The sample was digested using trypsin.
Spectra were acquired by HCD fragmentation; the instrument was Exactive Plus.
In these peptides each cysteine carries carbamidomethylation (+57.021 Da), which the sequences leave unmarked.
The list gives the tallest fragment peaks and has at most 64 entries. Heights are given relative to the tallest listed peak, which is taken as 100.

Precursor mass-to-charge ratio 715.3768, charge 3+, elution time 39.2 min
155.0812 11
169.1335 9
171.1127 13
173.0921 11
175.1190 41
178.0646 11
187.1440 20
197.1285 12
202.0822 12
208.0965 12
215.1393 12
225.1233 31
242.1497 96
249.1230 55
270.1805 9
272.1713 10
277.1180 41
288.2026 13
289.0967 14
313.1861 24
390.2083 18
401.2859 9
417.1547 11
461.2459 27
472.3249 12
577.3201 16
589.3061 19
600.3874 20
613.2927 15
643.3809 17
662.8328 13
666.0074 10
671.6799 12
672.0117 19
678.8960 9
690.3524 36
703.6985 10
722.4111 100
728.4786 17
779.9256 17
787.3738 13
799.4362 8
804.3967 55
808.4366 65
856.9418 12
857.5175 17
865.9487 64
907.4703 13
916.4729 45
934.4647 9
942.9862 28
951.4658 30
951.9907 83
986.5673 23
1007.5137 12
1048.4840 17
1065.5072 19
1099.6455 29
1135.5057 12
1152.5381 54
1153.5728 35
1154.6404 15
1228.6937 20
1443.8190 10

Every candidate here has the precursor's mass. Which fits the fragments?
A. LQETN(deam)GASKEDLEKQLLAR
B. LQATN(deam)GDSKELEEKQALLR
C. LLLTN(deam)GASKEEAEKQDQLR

Option B. b and y ions with a match: 7 for A, 20 for B and 3 for C.

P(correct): 0.99
Peak assignments: int. AT-H2O (155.0812) | int. AT (173.0921) | y1 (175.1190) | b2-NH3 (225.1233) | b2 (242.1497) | y2 (288.2026) | b3 (313.1861) | y3 (401.2859) | y4 (472.3249) | y5 (600.3874) | y11++ (678.8960) | y12++ (722.4111) | y6 (728.4786) | y13++ (779.9256) | y14-H2O++ (799.4362) | y14++ (808.4366) | y15-H2O++ (856.9418) | y7 (857.5175) | y15++ (865.9487) | y16-H2O++ (907.4703) | y16++ (916.4729) | y17-H2O++ (942.9862) | y17++ (951.9907) | y8 (986.5673) | y18-NH3++ (1007.5137) | y9 (1099.6455) | y10 (1228.6937) | y12 (1443.8190)